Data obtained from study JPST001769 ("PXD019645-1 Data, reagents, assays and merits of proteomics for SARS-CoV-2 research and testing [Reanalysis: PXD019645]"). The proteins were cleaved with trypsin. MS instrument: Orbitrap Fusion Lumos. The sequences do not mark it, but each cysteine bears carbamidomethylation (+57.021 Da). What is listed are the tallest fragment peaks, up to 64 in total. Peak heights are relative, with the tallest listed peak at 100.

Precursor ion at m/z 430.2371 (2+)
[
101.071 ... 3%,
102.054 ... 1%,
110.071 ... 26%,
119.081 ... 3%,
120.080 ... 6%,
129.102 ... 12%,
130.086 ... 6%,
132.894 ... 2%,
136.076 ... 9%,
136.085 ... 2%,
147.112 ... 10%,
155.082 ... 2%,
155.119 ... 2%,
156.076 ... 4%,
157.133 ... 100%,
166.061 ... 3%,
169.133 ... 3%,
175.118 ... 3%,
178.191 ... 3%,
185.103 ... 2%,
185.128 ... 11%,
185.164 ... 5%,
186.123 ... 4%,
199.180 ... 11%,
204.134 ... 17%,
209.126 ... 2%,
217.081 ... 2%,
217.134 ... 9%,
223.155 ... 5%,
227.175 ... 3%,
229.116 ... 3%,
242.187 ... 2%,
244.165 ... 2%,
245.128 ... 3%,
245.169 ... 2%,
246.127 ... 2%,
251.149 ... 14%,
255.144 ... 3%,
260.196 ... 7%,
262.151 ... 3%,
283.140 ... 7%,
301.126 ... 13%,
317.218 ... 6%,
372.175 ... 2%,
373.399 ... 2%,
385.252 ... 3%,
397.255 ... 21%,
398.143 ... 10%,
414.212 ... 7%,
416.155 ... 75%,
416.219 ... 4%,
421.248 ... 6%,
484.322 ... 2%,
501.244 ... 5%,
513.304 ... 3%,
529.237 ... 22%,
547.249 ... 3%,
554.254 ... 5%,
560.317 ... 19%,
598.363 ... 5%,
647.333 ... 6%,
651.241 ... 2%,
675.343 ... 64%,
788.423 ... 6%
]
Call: AIDYHLK, high
Modifications: none
Formula: C40H62N10O11
Backbone bonds with an ion: 6 of 6
Precursor neutral mass: 858.460 Da
Order taken from the database: none
Peak labels: 147.112 is y1, 260.196 is y2, 397.255 is y3, 560.317 is y4, 675.343 is y5, 788.423 is y6, 185.128 is b2, 129.102 is y1-H2O, 130.086 is y1-NH3, 242.187 is y2-H2O, 157.133 is a2, 223.155 is internal-HL-CO, 229.116 is internal-ID, 251.149 is internal-HL, 301.126 is internal-YH, 414.212 is internal-YHL, 416.155 is internal-DYH, 529.237 is internal-IDYH, 110.071 is immonium H, 136.076 is immonium Y